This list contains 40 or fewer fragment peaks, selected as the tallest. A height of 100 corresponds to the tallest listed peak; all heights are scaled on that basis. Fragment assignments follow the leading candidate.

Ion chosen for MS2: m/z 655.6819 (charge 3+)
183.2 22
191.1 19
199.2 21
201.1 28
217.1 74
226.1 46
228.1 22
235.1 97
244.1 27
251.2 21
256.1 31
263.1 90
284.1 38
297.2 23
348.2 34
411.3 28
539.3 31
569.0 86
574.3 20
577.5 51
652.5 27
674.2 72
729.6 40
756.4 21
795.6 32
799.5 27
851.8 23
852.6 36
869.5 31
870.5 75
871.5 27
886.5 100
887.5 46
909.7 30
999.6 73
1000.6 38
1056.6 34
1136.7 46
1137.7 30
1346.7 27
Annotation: 226.1 y2 +AK[Label:13C(6)15N(2)], 297.2 y3 +A, 411.3 y4 +N, 539.3 y5 +Q, 652.5 y6 +L, 799.5 y7 +F, 886.5 y8 +S, 999.6 y9 +L, 1136.7 y10 +H, 569.0 y10(2+), 1346.7 y12 +PL, 674.2 y12(2+), 795.6 y14(2+) +NE, 851.8 y15(2+) +L, 909.7 y16(2+) +D, 263.1 b2 +FD, 870.5 b15(2+), 235.1 a2, 348.2 a3, 887.5 y8 13C, 1000.6 y9 13C, 1137.7 y10 13C
Suggested sequence: FDLNEPLHLSFLQNAAK[Label:13C(6)15N(2)]
Match confidence: 0.99
Mods: a heavy SILAC label on K17 | Formula: C84[13C]6H137N21[15N]2O26 | Precursor mass error: -0.4 ppm | Intensity explained: 66% | Bond coverage: 13 of 16 | Organism: Homo sapiens | Observed mass: 1964.024 Da | Order not shown by the fragments: N4-E5, P6-L7, A16-K17

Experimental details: organism=Homo sapiens. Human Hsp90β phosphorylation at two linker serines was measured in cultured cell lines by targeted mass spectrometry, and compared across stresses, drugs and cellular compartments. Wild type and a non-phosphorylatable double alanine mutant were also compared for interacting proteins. Measured on Orbitrap Fusion. MS2 resolution: low (0.5 m/z tolerance).